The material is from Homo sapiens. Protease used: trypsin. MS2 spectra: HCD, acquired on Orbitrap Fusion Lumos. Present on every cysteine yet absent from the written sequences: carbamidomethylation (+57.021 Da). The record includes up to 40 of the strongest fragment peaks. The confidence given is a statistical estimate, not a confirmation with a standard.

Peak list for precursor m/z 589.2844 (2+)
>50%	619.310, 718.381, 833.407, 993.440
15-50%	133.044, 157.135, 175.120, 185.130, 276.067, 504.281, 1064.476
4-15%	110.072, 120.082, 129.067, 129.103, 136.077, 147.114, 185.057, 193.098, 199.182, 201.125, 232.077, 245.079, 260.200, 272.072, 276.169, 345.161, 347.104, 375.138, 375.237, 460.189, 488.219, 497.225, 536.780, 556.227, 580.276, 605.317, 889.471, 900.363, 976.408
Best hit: LACDVDQ[+0.9840]VTR - 0.99
Modified residues: deamidation on Q7 | Molecular formula: C47H80N14O19S | Monoisotopic mass: 1176.5445 Da | Precursor error: +8.3 ppm | Share of listed intensity explained: 83% | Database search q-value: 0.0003 | Measured neutral mass: 1176.554 Da | Order not shown by the fragments: none
Peak annotations: 133.044 [C(cam) immonium] | 157.135 [a2] | 175.120 [y1] | 185.130 [b2] | 201.125 [int(VT)] | 232.077 [int(AC)] | 245.079 [int(DQ[+0.9840])] | 276.067 [int(CD)] | 276.169 [y2] | 345.161 [b3] | 347.104 [int(ACD)] | 375.138 [int(CDV)] | 375.237 [y3] | 460.189 [b4] | 488.219 [y8-H2O^2] | 497.225 [y8^2] | 504.281 [y4] | 580.276 [parent-H2O^2] | 619.310 [y5] | 718.381 [y6] | 833.407 [y7] | 976.408 [y8-NH3] | 993.440 [y8] | 1064.476 [y9]